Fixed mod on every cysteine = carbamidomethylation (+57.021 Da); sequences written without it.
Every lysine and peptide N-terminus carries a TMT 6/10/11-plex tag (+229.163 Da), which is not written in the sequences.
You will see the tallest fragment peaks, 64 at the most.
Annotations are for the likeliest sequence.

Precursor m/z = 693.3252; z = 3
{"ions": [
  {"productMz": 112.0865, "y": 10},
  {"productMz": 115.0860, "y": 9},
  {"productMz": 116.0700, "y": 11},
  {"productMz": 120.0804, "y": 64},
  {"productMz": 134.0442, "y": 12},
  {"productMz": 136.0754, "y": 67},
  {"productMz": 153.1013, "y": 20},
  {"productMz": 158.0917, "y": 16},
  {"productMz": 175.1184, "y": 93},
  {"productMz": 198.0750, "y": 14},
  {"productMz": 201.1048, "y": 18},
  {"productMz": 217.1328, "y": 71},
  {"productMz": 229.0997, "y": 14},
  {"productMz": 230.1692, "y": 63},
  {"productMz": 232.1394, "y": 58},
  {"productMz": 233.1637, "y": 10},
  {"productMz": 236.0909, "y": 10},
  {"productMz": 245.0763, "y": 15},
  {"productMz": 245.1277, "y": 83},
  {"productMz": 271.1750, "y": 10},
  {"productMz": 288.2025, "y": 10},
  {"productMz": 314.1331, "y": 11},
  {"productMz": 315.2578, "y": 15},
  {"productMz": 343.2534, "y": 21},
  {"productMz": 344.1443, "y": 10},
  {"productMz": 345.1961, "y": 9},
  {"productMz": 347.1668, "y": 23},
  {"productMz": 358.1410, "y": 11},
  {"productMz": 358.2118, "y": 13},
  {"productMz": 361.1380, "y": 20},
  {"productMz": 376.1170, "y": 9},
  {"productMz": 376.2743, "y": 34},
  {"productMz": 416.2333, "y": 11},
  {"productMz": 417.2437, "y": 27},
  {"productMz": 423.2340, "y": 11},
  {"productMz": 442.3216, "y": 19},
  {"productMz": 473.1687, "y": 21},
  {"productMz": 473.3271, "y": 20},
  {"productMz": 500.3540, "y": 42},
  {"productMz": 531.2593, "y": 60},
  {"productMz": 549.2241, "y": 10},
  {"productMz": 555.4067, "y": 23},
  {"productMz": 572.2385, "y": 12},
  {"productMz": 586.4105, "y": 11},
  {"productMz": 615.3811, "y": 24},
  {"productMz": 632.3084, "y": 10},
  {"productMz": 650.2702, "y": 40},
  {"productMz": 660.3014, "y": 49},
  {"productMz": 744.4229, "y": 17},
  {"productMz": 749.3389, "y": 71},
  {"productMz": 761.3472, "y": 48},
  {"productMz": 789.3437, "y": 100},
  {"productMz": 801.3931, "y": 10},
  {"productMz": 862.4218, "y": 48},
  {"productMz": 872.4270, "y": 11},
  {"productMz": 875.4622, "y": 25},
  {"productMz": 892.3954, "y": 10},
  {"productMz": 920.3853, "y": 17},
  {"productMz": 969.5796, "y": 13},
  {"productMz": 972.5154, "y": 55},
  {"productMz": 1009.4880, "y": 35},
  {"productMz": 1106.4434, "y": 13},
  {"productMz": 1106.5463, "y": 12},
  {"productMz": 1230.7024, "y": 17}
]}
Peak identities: {"175.1184": "y1 +R", "288.2025": "y2 +I", "500.3540": "y4 +VI", "615.3811": "y5 +D", "744.4229": "y6 +E", "875.4622": "y7 +M", "972.5154": "y8 +P", "416.2333": "b2 +GE", "531.2593": "b3 +D", "660.3014": "b4 +E", "789.3437": "b5 +E", "920.3853": "b6 +M", "1106.4434": "b8 +AD", "158.0917": "y1-NH3", "271.1750": "y2-NH3", "632.3084": "a4", "761.3472": "a5", "892.3954": "a6", "344.1443": "internal EDV", "358.1410": "internal PME", "376.1170": "internal MED", "473.1687": "internal DPME", "572.2385": "internal PMEDV", "112.0865": "immonium R-NH3", "230.1692": "intact tag"}
Assignment: GEDEEMADPMEDVIIR
Chance of being right: 99%
Modified residues: only the fixed ones
Chemical formula: C83[13C]4H141N20[15N]O33S2
Intensity explained: 43%
Backbone bonds with an ion: 12 of 15
Protein match: RRP12-like protein (RRP12, Q5JTH9)
Position in protein: 1173-1188

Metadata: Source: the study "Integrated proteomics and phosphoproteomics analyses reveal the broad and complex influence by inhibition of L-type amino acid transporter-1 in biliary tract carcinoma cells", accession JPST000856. Sample organism: Homo sapiens. Cells treated with JPH203 for 1 day; proteins digested, TMT-labelled, phosphopeptides enriched by immobilized metal affinity chromatography (IMAC) or whole proteome analysed; fractionated; LC-MS/MS on Q Exactive with MS2-based TMT quantitation. The sample: strain: HuCCT1; material: biliary tract cancer cells; extract: whole proteome. For digestion, trypsin was used. Instrument = Q Exactive.